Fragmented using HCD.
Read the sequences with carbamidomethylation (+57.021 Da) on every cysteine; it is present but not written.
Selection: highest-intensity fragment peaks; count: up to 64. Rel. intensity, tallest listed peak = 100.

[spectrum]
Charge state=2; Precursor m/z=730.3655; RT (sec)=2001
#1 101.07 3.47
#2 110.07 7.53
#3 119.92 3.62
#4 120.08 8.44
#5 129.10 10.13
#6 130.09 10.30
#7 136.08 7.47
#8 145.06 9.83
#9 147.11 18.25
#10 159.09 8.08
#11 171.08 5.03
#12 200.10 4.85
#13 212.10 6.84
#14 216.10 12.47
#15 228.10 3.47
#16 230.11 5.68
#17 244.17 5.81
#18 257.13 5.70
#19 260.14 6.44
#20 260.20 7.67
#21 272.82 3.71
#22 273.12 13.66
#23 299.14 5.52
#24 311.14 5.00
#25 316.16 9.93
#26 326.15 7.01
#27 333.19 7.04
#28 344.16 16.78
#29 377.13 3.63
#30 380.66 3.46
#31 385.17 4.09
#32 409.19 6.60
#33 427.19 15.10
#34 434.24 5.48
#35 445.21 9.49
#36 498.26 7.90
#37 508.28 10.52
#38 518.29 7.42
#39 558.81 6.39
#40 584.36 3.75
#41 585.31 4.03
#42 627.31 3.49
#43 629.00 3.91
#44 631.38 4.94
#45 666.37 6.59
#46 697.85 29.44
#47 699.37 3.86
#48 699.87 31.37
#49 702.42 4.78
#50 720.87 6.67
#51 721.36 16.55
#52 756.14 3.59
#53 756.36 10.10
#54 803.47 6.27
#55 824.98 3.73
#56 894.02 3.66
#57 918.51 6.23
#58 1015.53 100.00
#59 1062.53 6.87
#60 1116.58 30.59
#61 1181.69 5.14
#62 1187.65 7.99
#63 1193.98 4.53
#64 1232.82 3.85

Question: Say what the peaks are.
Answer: 147.11 y1 +K | 260.20 y2 +I | 518.29 y4 +EE | 702.42 y6 +AI | 1015.53 y9 +PDT | 508.28 y9++ | 1116.58 y10 +T | 145.06 b2 +SG | 216.10 b3 +A | 273.12 b4 +G | 344.16 b5 +A | 445.21 b6 +T | 129.10 y1-H2O | 130.09 y1-NH3 | 585.31 y11-H2O++ | 326.15 b5-H2O | 427.19 b6-H2O | 316.16 a5 | 721.36 p-H2O++ | 200.10 internal AGA | 212.10 internal GAT-H2O | 230.11 internal GAT | 385.17 internal ATPD | 498.26 internal PDTAI

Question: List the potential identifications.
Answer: SGAGATPDTAIEEIK (0.99)

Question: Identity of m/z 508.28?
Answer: The signal at m/z 508.28 corresponds to y9++, namely the last 9 residues (PDTAIEEIK), charge 2+.

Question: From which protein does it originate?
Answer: Cytosolic Fe-S cluster assembly factor NUBP1 (NUBP1, P53384), residues 33 to 47.